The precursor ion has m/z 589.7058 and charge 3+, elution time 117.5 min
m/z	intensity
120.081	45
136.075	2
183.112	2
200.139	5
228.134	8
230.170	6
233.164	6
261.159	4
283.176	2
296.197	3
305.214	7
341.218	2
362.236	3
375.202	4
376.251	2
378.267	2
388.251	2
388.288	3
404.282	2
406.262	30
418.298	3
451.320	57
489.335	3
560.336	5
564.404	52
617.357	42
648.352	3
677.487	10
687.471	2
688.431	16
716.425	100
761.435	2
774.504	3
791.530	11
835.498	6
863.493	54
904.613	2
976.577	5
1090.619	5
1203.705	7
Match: [+304.2071]-TPGGVFLNLLK[+304.2071] [firm]
Modifications: a TMTpro tag on the N-terminus and a TMTpro tag on K11; Formula: C71[13C]14H141N15[15N]4O20; Intensity explained: 93%; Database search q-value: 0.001; Protein: Phosphorylated adapter RNA export protein (Phax, Q9JJT9); Taxon: Mus musculus; Neutral mass: 1766.096 Da; Order not fixed by the main ion series: P2-G3
Fragment assignments: {"716.43": "b5", "451.32": "y1", "863.49": "b6", "564.40": "y2", "120.08": "immonium F", "617.36": "b4", "406.26": "b1", "688.43": "a5", "791.53": "y4", "677.49": "y3", "228.13": "internal LN", "1203.71": "b9", "305.21": "intact tag", "835.50": "a6", "233.16": "internal FL-CO", "1090.62": "b8", "560.34": "b3", "200.14": "internal LN-CO", "976.58": "b7", "375.20": "internal FLN", "261.16": "internal FL", "774.50": "y4-NH3", "341.22": "internal LNL", "378.27": "a1", "904.61": "y5"}

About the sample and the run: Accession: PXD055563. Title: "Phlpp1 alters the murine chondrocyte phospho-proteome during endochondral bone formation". Species: Mus musculus. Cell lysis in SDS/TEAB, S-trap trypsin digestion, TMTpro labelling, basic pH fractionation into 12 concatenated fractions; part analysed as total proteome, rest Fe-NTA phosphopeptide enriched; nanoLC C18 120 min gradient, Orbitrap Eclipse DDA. Recorded for this sample: material: chondrocytes; extract: total protein (unenriched); fraction: 02. Proteolytic enzyme: trypsin.